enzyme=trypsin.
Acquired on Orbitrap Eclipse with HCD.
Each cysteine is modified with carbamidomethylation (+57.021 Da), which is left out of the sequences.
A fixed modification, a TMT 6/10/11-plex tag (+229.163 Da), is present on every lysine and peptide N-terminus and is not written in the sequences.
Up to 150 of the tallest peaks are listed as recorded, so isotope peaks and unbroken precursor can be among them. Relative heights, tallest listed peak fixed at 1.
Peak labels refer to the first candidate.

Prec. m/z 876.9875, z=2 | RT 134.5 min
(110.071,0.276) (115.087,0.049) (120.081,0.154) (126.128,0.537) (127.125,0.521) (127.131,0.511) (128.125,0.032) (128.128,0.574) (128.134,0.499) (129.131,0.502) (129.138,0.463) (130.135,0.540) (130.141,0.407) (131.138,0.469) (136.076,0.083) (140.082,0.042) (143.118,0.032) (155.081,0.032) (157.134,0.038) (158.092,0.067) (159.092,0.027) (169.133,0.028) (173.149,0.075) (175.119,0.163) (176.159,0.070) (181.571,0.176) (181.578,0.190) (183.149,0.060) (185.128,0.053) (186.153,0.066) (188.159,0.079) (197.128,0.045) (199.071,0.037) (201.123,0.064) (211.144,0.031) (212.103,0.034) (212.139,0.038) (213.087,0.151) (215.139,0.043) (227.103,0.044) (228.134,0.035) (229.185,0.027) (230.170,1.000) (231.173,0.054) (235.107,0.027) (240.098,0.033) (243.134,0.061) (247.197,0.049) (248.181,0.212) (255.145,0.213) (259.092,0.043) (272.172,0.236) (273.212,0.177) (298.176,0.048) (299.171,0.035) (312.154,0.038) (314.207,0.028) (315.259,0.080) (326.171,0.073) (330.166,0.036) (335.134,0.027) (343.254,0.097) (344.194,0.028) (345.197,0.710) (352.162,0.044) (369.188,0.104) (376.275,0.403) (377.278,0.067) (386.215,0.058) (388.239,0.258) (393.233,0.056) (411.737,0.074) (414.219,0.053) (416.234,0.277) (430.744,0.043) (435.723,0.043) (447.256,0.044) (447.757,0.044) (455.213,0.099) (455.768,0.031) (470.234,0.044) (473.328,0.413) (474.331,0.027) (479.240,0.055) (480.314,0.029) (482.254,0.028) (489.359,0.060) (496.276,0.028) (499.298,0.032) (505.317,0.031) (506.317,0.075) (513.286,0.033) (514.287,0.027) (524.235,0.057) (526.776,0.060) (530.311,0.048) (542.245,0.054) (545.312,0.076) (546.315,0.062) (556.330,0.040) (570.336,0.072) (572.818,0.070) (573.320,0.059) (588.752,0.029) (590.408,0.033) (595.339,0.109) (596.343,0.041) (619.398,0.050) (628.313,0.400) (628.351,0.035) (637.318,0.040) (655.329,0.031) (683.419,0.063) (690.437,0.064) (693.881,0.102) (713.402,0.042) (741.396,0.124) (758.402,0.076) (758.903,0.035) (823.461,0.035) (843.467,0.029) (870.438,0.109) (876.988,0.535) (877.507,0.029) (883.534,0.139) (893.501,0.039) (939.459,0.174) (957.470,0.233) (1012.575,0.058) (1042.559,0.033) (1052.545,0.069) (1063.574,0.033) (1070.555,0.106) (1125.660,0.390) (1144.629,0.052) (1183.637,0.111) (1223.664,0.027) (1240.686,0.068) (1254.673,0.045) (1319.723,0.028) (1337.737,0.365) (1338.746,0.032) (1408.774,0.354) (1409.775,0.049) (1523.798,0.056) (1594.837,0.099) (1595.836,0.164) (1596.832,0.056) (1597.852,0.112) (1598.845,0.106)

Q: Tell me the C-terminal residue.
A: Arginine [R].

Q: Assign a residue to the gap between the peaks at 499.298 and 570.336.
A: With a residue mass of 71.037, alanine (A) matches the gap of 71.038.

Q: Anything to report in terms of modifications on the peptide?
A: Modifications to report: none.

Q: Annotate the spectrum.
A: 175.119 -> y1 | 272.172 -> y2 | 386.215 -> y3 | 499.298 -> y4 | 570.336 -> y5 | 683.419 -> y6 | 883.534 -> y8 | 1012.575 -> y9 | 1125.660 -> y10 | 1240.686 -> y11 | 1337.737 -> y12 | 1408.774 -> y13 | 345.197 -> b1 | 416.234 -> b2 | 513.286 -> b3 | 628.313 -> b4 | 741.396 -> b5 | 870.438 -> b6 | 957.470 -> b7 | 1070.555 -> b8 | 1183.637 -> b9 | 1254.673 -> b10 | 158.092 -> y1-NH3 | 255.145 -> y2-NH3 | 369.188 -> y3-NH3 | 1223.664 -> y11-NH3 | 1319.723 -> y12-H2O | 939.459 -> b7-H2O | 1052.545 -> b8-H2O | 388.239 -> a2 | 713.402 -> a5 | 1042.559 -> a8 | 876.988 -> precursor^2+ | 157.134 -> internal LA-CO | 185.128 -> internal LA | 201.123 -> internal SI | 212.103 -> internal NP | 213.087 -> internal PD | 215.139 -> internal IE-CO | 228.134 -> internal LN | 243.134 -> internal IE | 299.171 -> internal ALN | 312.154 -> internal IES-H2O | 314.207 -> internal SIL | 326.171 -> internal PDI | 330.166 -> internal IES | 455.213 -> internal PDIE | 542.245 -> internal PDIES | 655.329 -> internal PDIESI | 230.170 -> tag ion | 126.128 -> reporter | 127.125 -> reporter | 127.131 -> reporter | 128.125 -> reporter | 128.128 -> reporter | 128.134 -> reporter | 129.131 -> reporter | 129.138 -> reporter | 130.135 -> reporter | 130.141 -> reporter | 131.138 -> reporter | 231.173 -> tag ion isotope | 1338.746 -> y12 isotope | 1409.775 -> y13 isotope

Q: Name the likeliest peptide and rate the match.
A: DAPDIESILALNPR
Confidence: secure

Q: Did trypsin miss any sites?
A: Zero missed sites.

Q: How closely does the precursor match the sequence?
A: Against the calculated m/z of 876.9883, the error is -0.9 ppm.

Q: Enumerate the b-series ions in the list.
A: b1, b2, b3, b4, b5, b6, b7, b8, b9 and b10.

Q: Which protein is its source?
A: Dihydropyrimidine dehydrogenase [NADP(+)] (Dpyd, Q8CHR6), residues 8 to 21.